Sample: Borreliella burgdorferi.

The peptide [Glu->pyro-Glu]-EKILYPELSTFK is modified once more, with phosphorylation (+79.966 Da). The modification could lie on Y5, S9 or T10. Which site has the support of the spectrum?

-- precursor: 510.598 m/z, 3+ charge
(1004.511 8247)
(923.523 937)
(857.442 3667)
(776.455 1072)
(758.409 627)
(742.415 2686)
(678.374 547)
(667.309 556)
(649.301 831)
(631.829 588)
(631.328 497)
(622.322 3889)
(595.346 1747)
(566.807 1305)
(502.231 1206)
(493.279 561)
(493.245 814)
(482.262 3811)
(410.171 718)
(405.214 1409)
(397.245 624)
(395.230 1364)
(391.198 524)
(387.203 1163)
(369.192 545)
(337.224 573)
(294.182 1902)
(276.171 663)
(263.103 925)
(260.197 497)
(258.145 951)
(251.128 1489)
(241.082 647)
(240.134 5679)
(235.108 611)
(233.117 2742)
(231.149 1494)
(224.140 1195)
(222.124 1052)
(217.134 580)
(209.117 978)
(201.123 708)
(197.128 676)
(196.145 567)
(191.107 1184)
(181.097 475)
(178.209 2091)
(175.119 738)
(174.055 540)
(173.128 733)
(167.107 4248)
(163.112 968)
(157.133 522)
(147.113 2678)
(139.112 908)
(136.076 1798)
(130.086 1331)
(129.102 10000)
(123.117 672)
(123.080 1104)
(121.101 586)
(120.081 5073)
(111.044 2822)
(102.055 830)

The fragment evidence, y4 at 482.262 and y5 at 595.346, agrees with Y5 but not with S9. Y5 fits y3 at 395.230, y4 at 482.262 and y5 at 595.346; the alternative, T10, fails to. The site turns out to be Y5: [Glu->pyro-Glu]-EKILY[Phospho]PELSTFK.

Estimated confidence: highly likely
Explained peaks:
mz,ion
129.102,y1-H2O
240.134,b2
120.081,Imm-F
482.262,y4
147.113,y1
294.182,y2
136.076,Imm-Y
595.346,y5
395.230,y3
130.086,y1-NH3
222.124,b2-H2O
102.055,Imm-E
276.171,y2-H2O